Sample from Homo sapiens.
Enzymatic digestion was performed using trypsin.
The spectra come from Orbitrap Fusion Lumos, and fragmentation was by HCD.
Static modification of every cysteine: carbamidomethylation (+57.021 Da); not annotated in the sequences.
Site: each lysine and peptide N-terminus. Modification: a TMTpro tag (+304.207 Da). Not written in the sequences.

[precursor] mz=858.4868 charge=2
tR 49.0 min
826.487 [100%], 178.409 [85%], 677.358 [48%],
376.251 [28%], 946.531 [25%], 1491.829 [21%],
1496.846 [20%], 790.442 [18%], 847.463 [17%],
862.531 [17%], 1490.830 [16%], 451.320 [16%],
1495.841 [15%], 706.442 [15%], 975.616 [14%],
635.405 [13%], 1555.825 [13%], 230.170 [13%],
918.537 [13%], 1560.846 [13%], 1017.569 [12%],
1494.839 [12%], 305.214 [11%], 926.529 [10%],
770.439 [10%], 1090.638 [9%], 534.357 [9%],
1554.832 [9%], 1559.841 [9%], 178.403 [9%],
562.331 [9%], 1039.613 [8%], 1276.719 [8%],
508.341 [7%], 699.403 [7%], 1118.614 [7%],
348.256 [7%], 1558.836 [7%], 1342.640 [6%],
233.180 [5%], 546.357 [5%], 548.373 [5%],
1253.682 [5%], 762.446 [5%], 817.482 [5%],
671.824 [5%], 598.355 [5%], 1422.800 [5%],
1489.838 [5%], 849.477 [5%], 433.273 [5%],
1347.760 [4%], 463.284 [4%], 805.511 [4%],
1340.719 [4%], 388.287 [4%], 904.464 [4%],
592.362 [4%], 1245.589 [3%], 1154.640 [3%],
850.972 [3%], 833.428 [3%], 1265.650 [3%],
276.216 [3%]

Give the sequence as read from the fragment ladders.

The precursor at m/z 858.4868, charge 2+, has a neutral mass of 1714.959 Da.

Reading from the C-terminal end, the y series starts at water plus a proton (19.018):
y1 451.320: +432.302 = K(+304.21)
y2 598.355: +147.035 = M(+15.99)
y3 699.403: +101.048 = T
y4 770.439: +71.036 = A
y? 926.529: +156.090 = tentatively R, or G + V, order unknown
y? 1039.613: +113.084 = L/I
y? 1154.640: +115.027 = D
y? 1340.719: +186.079 = W
The whole peptide (MH+) lies 375.25 above the last y ion, matching A with the terminal +304.21

b ions, from the N-terminus, starting at a proton (1.007):
b1 376.251: +375.244 = A with the terminal +304.21
b2 562.331: +186.080 = W
b3 677.358: +115.027 = D
b4 790.442: +113.084 = L/I
b5 847.463: +57.021 = G
b6 946.531: +99.068 = V
b7 1017.569: +71.038 = A
b8 1118.614: +101.045 = T
b9 1265.650: +147.036 = M(+15.99)
Subtracting water and the last b ion from MH+: 432.31 = K(+304.21)

Match: AWDIGVATM(+15.99)K, calculated mass 1714.957 Da. The steps do not tell L from I, so the letters chosen there are not shown by the ladders.

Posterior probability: 0.99
Peaks accounted for: 305.214 -> tag ion; 348.256 -> a1; 376.251 -> b1; 451.320 -> y1; 534.357 -> y2-CH4SO; 562.331 -> b2; 598.355 -> y2; 635.405 -> y3-CH4SO; 677.358 -> b3; 699.403 -> y3; 706.442 -> y4-CH4SO; 762.446 -> a4; 770.439 -> y4; 790.442 -> b4; 805.511 -> y5-CH4SO; 826.487 -> precursor-CH4SO 2+; 847.463 -> b5; 849.477 -> precursor-H2O 2+; 862.531 -> y6-CH4SO; 918.537 -> a6; 926.529 -> y6; 946.531 -> b6; 975.616 -> y7-CH4SO; 1017.569 -> b7; 1039.613 -> y7; 1090.638 -> y8-CH4SO; 1118.614 -> b8; 1154.640 -> y8; 1265.650 -> b9; 1276.719 -> y9-CH4SO; 1340.719 -> y9